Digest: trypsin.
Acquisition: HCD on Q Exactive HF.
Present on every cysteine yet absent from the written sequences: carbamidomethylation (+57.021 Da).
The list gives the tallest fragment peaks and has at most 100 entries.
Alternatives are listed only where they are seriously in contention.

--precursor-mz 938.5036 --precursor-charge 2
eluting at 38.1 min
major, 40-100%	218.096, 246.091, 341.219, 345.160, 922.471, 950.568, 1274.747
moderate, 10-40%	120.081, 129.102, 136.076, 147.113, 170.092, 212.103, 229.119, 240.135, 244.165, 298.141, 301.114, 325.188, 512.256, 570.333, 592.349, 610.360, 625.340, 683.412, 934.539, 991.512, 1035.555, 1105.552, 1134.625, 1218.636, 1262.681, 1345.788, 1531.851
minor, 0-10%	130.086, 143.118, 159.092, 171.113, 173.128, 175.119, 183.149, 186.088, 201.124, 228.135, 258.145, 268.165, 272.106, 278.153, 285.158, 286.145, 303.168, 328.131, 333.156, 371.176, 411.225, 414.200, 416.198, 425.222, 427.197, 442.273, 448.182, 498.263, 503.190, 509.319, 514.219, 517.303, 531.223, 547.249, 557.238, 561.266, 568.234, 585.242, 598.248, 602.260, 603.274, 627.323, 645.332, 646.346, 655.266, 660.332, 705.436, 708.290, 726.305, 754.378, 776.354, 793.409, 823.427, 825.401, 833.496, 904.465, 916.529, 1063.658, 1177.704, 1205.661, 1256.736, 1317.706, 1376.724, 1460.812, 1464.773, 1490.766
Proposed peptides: {"NMVADAPNLPGILGATPPK": "firm"}
Theoretical neutral mass: 1874.9924 Da
Precursor mass error: +0.1 ppm
Bonds covered: 13 of 18
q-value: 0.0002
Neutral mass: 1874.993 Da
Fragment assignments: y1 +K at 147.113, y2 +P at 244.165, y3 +P at 341.219, y6 +GAT at 570.333, y7 +L at 683.412, y10 +PGI at 950.568, y11 +L at 1063.658, y12 +N at 1177.704, y13 +P at 1274.747, y14 +A at 1345.788, y15 +D at 1460.812, y16 +A at 1531.851, b2 +NM at 246.091, b3 +V at 345.160, b4 +A at 416.198, b5 +D at 531.223, b6 +A at 602.260, y1-H2O at 129.102, y1-NH3 at 130.086, y13-H2O at 1256.736, b3-NH3 at 328.131, b6-NH3 at 585.242, a2 at 218.096, internal LPG at 268.165, internal PNL at 325.188, internal PNLPGI at 592.349
Likely also present: IDGQFVINPTFEQLEK [z=2] - b2 at 229.119, b4 at 414.200, b5 at 561.266, y5 at 646.346, b6 at 660.332, y6 at 793.409, y8 at 991.512, y9 at 1105.552, y10 at 1218.636, y11 at 1317.706, y12 at 1464.773